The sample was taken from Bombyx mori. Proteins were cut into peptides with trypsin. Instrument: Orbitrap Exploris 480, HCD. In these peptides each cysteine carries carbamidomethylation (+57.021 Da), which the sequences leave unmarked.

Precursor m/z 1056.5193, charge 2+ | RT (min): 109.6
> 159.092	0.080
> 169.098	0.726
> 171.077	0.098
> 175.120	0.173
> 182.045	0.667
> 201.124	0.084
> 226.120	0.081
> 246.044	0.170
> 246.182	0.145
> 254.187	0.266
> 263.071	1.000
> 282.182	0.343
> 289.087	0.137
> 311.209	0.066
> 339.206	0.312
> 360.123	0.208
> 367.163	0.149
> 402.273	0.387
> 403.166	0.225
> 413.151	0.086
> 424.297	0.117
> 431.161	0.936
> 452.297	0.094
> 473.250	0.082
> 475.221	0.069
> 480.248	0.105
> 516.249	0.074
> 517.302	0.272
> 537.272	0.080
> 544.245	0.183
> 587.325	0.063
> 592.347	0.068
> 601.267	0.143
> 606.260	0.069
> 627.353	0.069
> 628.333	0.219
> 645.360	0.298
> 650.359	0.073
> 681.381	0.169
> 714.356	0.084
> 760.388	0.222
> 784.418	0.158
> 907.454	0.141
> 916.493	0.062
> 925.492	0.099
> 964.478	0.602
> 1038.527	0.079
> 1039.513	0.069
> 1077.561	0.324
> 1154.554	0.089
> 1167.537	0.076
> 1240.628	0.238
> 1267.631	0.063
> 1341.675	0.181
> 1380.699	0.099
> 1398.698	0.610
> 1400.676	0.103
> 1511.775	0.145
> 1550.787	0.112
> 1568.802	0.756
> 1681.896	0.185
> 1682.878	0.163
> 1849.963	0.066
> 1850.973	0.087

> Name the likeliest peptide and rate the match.
1) DM(ox)PAIGLGTYLGFDQN(deam)GVVK | near certain, 99%

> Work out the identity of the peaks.
- 169.098: int PA
- 246.182: y2
- 263.071: b2
- 282.182: int PAI
- 339.206: int PAIG
- 360.123: b3
- 367.163: b4-64
- 402.273: y4
- 403.166: a4
- 413.151: b4-18
- 431.161: b4
- 480.248: b5-64
- 516.249: a5
- 517.302: y5
- 537.272: b6-64
- 544.245: b5
- 601.267: b6
- 628.333: y6-17
- 645.360: y6
- 714.356: b7
- 760.388: y7
- 907.454: y8
- 916.493: y18-18^2+
- 925.492: y18^2+
- 964.478: y9
- 1077.561: y10
- 1240.628: y11
- 1341.675: y12
- 1398.698: y13
- 1511.775: y14
- 1550.787: y15-18
- 1568.802: y15
- 1681.896: y16
- 1849.963: y18
- 1850.973: y18 isotope